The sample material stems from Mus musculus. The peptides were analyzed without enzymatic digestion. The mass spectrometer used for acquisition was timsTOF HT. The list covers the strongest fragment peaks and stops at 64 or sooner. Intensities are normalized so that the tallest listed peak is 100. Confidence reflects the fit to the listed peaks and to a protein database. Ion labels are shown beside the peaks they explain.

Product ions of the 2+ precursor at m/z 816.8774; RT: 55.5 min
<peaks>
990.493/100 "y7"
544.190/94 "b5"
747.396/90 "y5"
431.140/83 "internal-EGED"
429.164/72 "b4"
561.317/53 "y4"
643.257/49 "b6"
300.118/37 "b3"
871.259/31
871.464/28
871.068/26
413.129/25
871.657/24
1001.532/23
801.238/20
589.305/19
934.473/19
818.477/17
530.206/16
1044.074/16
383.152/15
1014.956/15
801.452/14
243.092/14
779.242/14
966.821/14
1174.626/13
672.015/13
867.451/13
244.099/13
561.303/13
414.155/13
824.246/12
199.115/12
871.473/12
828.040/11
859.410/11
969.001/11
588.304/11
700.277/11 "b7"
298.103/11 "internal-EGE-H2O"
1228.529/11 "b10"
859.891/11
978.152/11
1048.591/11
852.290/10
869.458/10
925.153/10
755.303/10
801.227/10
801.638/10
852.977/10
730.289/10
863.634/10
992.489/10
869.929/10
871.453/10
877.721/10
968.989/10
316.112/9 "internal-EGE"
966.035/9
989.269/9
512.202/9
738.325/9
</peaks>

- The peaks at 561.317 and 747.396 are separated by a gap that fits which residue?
  Subtraction gives 186.079, which matches the residue mass of tryptophan (W) (186.079).

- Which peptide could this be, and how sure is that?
  (ac)-AEGEDVGWWRSWL (very strong, 99%)

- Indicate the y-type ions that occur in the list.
  y4, y5 and y7.

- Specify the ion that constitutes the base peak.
  That's y7 at m/z 990.493, in other words the last 7 residues (GWWRSWL), charge 1+.

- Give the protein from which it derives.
  BSD domain-containing protein 1 (Bsdc1, Q80Y55), residues 2 to 14.